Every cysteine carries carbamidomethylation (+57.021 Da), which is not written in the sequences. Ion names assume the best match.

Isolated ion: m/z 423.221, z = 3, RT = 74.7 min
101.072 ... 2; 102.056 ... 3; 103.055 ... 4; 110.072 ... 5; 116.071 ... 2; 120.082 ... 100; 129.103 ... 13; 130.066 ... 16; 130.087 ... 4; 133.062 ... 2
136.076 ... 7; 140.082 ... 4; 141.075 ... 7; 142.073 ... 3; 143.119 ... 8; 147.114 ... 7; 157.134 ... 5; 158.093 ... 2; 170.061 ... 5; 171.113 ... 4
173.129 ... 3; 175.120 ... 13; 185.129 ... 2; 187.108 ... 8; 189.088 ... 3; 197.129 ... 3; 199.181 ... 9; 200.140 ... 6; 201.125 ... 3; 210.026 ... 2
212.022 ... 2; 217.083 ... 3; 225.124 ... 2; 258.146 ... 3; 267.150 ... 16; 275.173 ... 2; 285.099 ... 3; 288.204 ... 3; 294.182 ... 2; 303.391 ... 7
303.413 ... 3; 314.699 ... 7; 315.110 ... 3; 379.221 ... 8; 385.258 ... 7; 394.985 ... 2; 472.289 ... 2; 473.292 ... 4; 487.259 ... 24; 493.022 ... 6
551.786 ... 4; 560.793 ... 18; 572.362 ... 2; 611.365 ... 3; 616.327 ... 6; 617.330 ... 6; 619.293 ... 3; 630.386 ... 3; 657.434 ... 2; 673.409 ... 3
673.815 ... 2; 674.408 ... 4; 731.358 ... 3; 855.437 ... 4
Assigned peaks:
120.082: immonium F
487.259: y8^2
560.793: y9^2
267.150: a2
175.120: y1
379.221: y6^2
385.258: y3
314.699: y5^2
551.786: y9-H2O^2
855.437: y7-NH3
217.083: int(TD)
611.365: y5-NH3
288.204: y2
189.088: int(TD-CO)
102.056: immonium E
158.093: y1-NH3
Shortlist:
1. FFTDESRPIR	near certain, 99%
Formula: C57H86N16O17; Share of listed intensity explained: 51%; Backbone bonds with an ion: 7 of 9; Measured neutral mass: 1266.641 Da; Order taken from the database: T3-D4, S6-R7

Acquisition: The origin of the sample is Drosophila melanogaster. Enzyme used for proteolysis: trypsin. The experiment used HCD for fragmentation.